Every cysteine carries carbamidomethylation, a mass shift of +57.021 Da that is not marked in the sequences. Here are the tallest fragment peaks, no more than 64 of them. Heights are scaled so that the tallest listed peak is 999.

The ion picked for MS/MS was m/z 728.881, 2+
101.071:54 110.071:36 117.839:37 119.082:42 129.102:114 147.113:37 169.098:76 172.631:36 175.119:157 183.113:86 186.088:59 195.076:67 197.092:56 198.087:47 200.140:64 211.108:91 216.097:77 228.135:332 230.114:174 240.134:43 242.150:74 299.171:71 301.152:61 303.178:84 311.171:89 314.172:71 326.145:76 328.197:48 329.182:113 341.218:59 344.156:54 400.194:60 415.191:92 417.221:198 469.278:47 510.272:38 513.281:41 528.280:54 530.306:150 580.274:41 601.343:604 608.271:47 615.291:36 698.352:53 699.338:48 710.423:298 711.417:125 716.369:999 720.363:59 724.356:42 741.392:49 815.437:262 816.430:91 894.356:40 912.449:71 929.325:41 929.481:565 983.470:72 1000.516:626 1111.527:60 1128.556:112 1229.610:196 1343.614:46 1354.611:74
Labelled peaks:
Imm-Q 101.071
y1 175.119
internal AN 186.088
internal NT-H2O 198.087
a2 200.140
b2-NH3 211.108
internal NT 216.097
b2 228.135
internal TQ 230.114
internal AIN 299.171
internal TQA 301.152
y2 303.178
b3-H2O 311.171
internal NTQ-H2O 326.145
b3 329.182
internal NTQ 344.156
y3-NH3 400.194
internal NTQA 415.191
y3 417.221
b5-H2O 510.272
y4-NH3 513.281
b5 528.280
y4 530.306
y5 601.343
y6-NH3 699.338
y6 716.369
p-NH3++ 720.363
b7 741.392
y7 815.437
y8-NH3 912.449
y8 929.481
y9 1000.516
Shortlist:
1) INTQANVN[Deamidated]AINQR [99%]
Chemical formula: C59H101N21O22 | Theoretical neutral mass: 1455.7430 Da | Intensity explained: 71% | Backbone bonds with an ion: 11 of 12 | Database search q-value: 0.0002 | Protein match: Bacterial pre-peptidase domain protein (ANACAC_00641, B0MAR5) | Organism: Anaerostipes caccae | Order taken from the database: I1-N2

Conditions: The study's record names Anaerostipes caccae and Pseudoramibacter alactolyticus. Experimental condition: material: cells; time: mid-exponential phase. Protein cleavage by trypsin. Acquisition: HCD on Q Exactive.